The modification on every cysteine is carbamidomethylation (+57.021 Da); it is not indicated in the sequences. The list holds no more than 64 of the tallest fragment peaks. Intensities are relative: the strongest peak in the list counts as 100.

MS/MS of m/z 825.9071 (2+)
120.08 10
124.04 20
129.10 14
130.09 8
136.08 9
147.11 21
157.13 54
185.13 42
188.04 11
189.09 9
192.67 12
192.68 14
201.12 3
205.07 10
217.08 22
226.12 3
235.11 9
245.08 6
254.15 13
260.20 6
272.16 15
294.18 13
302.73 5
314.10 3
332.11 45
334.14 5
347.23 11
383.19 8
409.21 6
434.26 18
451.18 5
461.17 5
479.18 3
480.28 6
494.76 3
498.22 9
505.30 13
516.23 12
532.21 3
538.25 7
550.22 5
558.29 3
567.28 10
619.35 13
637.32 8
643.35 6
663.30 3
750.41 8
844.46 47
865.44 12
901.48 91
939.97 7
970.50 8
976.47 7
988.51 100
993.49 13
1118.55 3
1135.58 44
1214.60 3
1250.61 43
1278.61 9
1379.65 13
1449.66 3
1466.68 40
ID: ALSEDFSGPQNASSLK - 99%
Modified residues: none
Matched intensity: 77%
Backbone bonds with an ion: 13 of 15
Protein match: Calpastatin (CAST, P20810)
Species: Homo sapiens
Precursor neutral mass: 1649.800 Da
Residues the ladder does not order: A1-L2, P9-Q10
Peak assignments: [(120.08, "imm(F)"), (129.10, "y1-H2O"), (130.09, "y1-NH3"), (147.11, "y1"), (157.13, "a2"), (185.13, "b2"), (189.09, "internal-SE-CO"), (201.12, "internal-LS"), (217.08, "internal-SE"), (226.12, "internal-PQ"), (235.11, "internal-FS"), (245.08, "internal-ED"), (254.15, "b3-H2O"), (260.20, "y2"), (272.16, "b3"), (314.10, "internal-SED-H2O"), (332.11, "internal-SED"), (347.23, "y3"), (383.19, "b4-H2O"), (434.26, "y4"), (479.18, "internal-SEDF"), (494.76, "y10(2+)"), (498.22, "b5-H2O"), (505.30, "y5"), (516.23, "b5"), (619.35, "y6"), (663.30, "b6"), (844.46, "y8"), (901.48, "y9"), (970.50, "y10-H2O"), (988.51, "y10"), (1118.55, "y11-NH3"), (1135.58, "y11"), (1250.61, "y12"), (1379.65, "y13"), (1449.66, "y14-NH3"), (1466.68, "y14")]

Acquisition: Material from Homo sapiens was analysed. Conditions of this sample: material: saliva; clinical group: healthy; fraction: 1. Fragmentation was carried out by HCD.